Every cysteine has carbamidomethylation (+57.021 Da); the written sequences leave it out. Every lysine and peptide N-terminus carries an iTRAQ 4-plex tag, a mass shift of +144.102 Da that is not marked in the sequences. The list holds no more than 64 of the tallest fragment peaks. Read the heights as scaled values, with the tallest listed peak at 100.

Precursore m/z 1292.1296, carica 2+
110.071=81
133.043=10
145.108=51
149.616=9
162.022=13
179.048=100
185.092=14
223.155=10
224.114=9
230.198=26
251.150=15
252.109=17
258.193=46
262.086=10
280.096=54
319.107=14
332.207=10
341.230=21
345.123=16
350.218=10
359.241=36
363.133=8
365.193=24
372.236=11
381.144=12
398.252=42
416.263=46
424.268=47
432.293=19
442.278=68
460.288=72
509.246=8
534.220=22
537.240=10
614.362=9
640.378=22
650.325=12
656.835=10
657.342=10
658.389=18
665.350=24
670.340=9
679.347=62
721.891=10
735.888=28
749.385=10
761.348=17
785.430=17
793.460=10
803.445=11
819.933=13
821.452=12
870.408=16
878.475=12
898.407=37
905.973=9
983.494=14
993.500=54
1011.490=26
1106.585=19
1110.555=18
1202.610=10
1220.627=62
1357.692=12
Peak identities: y_1 179.048; y_2 280.096; y_3 381.144; b_1 258.193; b_2 359.241; b_3 460.288; b_5 658.389; b_6 821.452; b_7 878.475; b_8 993.500; b_9 1106.585; b_10 1220.627; b_11 1357.692; b_11(2+) 679.347; b_12(2+) 735.888; b_13(2+) 785.430; y_2-18 262.086; y_3-18 363.133; b_2-18 341.230; b_3-18 442.278; b_5-18 640.378; b_6-18 803.445; b_10-18 1202.610; b_11-18(2+) 670.340; b_14-18(2+) 819.933; b_16-18(2+) 905.973; a_1 230.198; a_3 432.293; a_6 793.460; internal HL-28 223.155; internal NH-28 224.114; internal HL 251.150; internal NH 252.109; internal HLV 350.218; internal LNH 365.193; internal PTYGD 534.220; Imm-H 110.071; Imm-C(cam) 133.043; cleaved tag 145.108
Peptide matches:
1) LTTPTYGDLNHLVSATMSGVTTC: very strong, 99%
Calculated monoisotopic mass: 2582.2478 Da | Precursor error: -1.2 ppm | Intensity explained: 71% | Bonds covered: 15 of 22 | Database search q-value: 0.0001 | Measured neutral mass: 2582.245 Da | Cleavage: one end was not made by the enzyme | Order not shown by the fragments: P4-T5, S14-V20

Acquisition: The specimen is from Mus musculus. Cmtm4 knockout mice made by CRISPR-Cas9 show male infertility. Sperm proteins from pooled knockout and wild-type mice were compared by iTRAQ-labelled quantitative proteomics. Experimental condition: material: sperm; itraq mix: Cmtm4 knockout and wild type. Protein digestion was performed with trypsin. The experiment used Q Exactive as its mass spectrometer.